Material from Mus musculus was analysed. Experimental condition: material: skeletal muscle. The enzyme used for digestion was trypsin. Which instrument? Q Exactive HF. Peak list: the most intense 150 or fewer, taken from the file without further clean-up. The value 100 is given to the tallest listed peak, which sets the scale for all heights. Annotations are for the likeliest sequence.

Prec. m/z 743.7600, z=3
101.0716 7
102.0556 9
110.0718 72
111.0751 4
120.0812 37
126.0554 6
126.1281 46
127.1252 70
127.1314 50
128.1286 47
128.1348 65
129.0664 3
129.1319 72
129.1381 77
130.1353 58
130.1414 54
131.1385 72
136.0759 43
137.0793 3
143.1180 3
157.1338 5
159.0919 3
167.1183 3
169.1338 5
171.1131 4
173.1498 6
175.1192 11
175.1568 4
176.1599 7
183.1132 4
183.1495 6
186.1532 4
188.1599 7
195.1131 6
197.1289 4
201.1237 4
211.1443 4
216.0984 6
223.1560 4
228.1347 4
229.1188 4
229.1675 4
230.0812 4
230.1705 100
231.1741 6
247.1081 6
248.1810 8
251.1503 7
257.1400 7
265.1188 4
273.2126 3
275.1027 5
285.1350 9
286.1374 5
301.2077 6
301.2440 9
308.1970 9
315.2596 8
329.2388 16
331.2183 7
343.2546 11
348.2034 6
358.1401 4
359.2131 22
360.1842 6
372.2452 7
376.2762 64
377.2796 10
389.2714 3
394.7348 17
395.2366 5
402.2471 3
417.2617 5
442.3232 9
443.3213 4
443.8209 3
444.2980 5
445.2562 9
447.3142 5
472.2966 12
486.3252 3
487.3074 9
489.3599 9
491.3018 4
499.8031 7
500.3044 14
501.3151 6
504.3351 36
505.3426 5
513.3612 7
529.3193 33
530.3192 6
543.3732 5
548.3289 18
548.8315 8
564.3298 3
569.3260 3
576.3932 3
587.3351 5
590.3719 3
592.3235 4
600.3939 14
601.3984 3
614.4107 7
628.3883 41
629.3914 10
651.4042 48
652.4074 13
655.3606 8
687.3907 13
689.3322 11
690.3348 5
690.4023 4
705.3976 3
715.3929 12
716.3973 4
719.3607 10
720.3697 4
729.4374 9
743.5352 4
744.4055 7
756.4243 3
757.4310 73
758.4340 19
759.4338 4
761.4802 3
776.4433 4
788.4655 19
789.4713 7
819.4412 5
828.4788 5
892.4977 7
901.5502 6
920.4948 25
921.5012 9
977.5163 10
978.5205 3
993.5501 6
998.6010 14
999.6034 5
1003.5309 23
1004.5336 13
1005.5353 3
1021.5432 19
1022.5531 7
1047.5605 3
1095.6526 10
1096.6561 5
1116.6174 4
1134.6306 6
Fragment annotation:
mz,ion
376.2762,y1
504.3351,y2
651.4042,y3
788.4655,y4
394.7348,y4++
901.5502,y5
998.6010,y6
499.8031,y6++
1095.6526,y7
548.3289,y7++
359.2131,b1
472.2966,b2
529.3193,b3
628.3883,b4
757.4310,b5
920.4948,b6
1021.5432,b7
1134.6306,b8
486.3252,y2-H2O
487.3074,y2-NH3
1003.5309,b7-H2O
1116.6174,b8-H2O
331.2183,a1
444.2980,a2
600.3939,a4
729.4374,a5
892.4977,a6
993.5501,a7
143.1180,int LG-CO
167.1183,int PP-CO
171.1131,int LG
183.1495,int LP-CO
195.1131,int PP
201.1237,int VE-CO
211.1443,int LP
223.1560,int LH-CO
229.1188,int VE
247.1081,int YT-H2O
251.1503,int LH
257.1400,int HF-CO
265.1188,int YT
285.1350,int HF
308.1970,int LPP
348.2034,int PLH
445.2562,int PPLH
592.3235,int PPLHF
101.0716,immonium Q
102.0556,immonium E
110.0718,immonium H
120.0812,immonium F
136.0759,immonium Y
230.1705,cleaved tag
126.1281,reporter ion
127.1252,reporter ion
127.1314,reporter ion
128.1286,reporter ion
128.1348,reporter ion
129.1319,reporter ion
129.1381,reporter ion
130.1353,reporter ion
130.1414,reporter ion
131.1385,reporter ion
111.0751,immonium H M+1
137.0793,immonium Y M+1
231.1741,cleaved tag M+1
377.2796,y1 M+1
395.2366,y4++ M+1
505.3426,y2 M+1
530.3192,b3 M+1
548.8315,y7++ M+1
601.3984,a4 M+1
629.3914,b4 M+1
652.4074,y3 M+1
758.4340,b5 M+1
759.4338,b5 M+2
789.4713,y4 M+1
921.5012,b6 M+1
999.6034,y6 M+1
1004.5336,b7-H2O M+1
1005.5353,b7-H2O M+2
1022.5531,b7 M+1
1096.6561,y7 M+1
Top candidate: (+229.16)-ELGVEYTLPPLHFQK(+229.16) (90%)
Molecular formula: C100[13C]8H167N21[15N]2O27; Calculated monoisotopic mass: 2228.2611 Da; Precursor error: -1.3 ppm; Intensity explained: 81%; Bonds covered: 14 of 14; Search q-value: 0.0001; Source protein: Small ribosomal subunit protein uS15m (Mrps15, Q9DC71); Position in protein: 185-199; Stretches of unproven order: none